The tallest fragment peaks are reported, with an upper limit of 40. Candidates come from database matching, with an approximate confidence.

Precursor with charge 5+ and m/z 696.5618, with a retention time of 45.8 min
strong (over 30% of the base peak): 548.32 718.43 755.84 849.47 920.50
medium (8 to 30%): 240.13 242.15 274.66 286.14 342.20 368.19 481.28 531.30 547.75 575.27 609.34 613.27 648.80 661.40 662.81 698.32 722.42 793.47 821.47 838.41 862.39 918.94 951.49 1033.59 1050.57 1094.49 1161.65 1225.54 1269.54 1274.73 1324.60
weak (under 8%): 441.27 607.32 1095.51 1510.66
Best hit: LQVEHPC(cam)TEMVADVNLPAAQLQIAMGIPLYR selected as M+1 [0.99]
Mods: carbamidomethylation on C7
Molecular formula: C153H249N41O45S3
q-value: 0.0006
Protein's organism: Homo sapiens
Neutral mass: 3477.773 Da (M+1 peak)
Residues the ladder does not order: L1-Q2, V3-H5, P6-E9, V14-N15, P17-Q20, P28-R31
Assignments:
internal-PAA 240.13
b2+ 242.15
y4++ 274.66
internal-VAD 286.14
internal-PAAQ 368.19
internal-PAAQL 481.28
y4-NH3+ 531.30
b9++ 547.75
y4+ 548.32
b5+ 607.32
internal-PAAQLQ 609.34
b10++ 613.27
y5+ 661.40
b11++ 662.81
b12++ 698.32
y6+ 718.43
b13++ 755.84
y15++ 821.47
y7+ 849.47
b15++ 862.39
b16++ 918.94
y8+ 920.50
y9+ 1033.59
b9+ 1094.49
y10+ 1161.65
b10+ 1225.54
y11+ 1274.73
b11+ 1324.60
b13+ 1510.66

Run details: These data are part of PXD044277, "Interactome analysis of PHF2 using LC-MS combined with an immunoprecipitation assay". Biological source: Homo sapiens. The sample: strain: HepG2; material: cells; genotype: overexpression of Flag/SBP-tagged PHF2; extract: streptavidin affinity pull-down; treatment: bait: Flag/SBP-PHF2. Protease used: trypsin. Mass spectrometer Q Exactive, fragmentation HCD.